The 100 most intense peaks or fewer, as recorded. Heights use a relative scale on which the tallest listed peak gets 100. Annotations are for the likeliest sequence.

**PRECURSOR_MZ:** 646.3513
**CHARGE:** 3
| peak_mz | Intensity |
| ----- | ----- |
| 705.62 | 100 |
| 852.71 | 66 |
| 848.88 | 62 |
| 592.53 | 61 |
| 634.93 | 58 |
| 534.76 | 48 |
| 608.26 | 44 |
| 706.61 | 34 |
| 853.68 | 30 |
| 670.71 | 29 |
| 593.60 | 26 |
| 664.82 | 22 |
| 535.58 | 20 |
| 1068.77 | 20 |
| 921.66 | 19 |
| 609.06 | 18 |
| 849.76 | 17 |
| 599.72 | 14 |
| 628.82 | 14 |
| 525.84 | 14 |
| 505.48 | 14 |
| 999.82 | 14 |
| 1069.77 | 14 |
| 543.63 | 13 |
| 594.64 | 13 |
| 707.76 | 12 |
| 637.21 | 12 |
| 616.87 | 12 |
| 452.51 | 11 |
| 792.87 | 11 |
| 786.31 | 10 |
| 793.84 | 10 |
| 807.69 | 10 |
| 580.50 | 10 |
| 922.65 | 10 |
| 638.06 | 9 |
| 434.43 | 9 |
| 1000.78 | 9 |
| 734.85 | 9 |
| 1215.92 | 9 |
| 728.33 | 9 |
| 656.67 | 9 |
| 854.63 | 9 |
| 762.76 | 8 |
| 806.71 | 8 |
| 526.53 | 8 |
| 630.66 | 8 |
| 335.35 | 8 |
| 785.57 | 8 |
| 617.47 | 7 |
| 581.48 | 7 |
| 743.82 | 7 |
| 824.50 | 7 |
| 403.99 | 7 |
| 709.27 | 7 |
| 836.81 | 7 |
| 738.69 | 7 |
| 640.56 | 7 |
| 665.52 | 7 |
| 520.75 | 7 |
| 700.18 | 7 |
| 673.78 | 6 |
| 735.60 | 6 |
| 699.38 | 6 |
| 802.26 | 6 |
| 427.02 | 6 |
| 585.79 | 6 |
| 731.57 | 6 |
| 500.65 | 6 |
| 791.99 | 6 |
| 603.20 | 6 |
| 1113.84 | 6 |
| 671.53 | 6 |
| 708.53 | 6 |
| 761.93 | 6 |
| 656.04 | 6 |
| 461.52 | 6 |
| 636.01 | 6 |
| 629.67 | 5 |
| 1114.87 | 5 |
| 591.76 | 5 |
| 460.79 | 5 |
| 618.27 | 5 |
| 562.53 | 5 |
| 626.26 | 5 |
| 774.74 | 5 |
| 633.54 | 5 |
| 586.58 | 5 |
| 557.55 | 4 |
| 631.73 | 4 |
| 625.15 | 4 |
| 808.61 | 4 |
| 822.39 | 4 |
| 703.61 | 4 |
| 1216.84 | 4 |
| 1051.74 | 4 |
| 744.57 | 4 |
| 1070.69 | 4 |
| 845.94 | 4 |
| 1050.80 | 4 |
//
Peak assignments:
| m/z | ion |
|---|---|
| 335.35 | y3 |
| 427.02 | y8++ |
| 434.43 | y4 |
| 505.48 | y5 |
| 543.63 | b9++ |
| 557.55 | y10++ |
| 580.50 | b5-H2O |
| 592.53 | y6 |
| 593.60 | y6 M+1 |
| 608.26 | b10-H2O++ |
| 616.87 | b10++ |
| 670.71 | y12++ |
| 705.62 | y7 |
| 706.61 | y7 M+1 |
| 728.33 | y13++ |
| 807.69 | b7-NH3 |
| 808.61 | b7-NH3 M+1 |
| 848.88 | y15++ |
| 852.71 | y8 |
| 853.68 | y8 M+1 |
| 921.66 | b8-NH3 |
| 922.65 | b8-NH3 M+1 |
| 999.82 | y9 |
| 1000.78 | y9 M+1 |
| 1113.84 | y10 |
Peptide: QLLKDPENFFLSAVSTK
Confidence in the match: 99%
Mass error: +0.8 ppm
Backbone bonds with an ion: 11 of 16
Measured neutral mass: 1936.032 Da
Residues whose order the peaks leave open: Q1-L2, L3-K4, P6-E7, S15-K17

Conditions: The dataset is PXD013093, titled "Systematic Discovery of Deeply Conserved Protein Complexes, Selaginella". Sample species: Selaginella moellendorffii. Sample conditions: run type: fraction series; material: green tissue; extract: native protein extract, size exclusion chromatography; fraction: SEC fraction 23. Enzyme used for proteolysis: trypsin. Instrument = Orbitrap Fusion Lumos. Fragment tolerance: 0.5 m/z.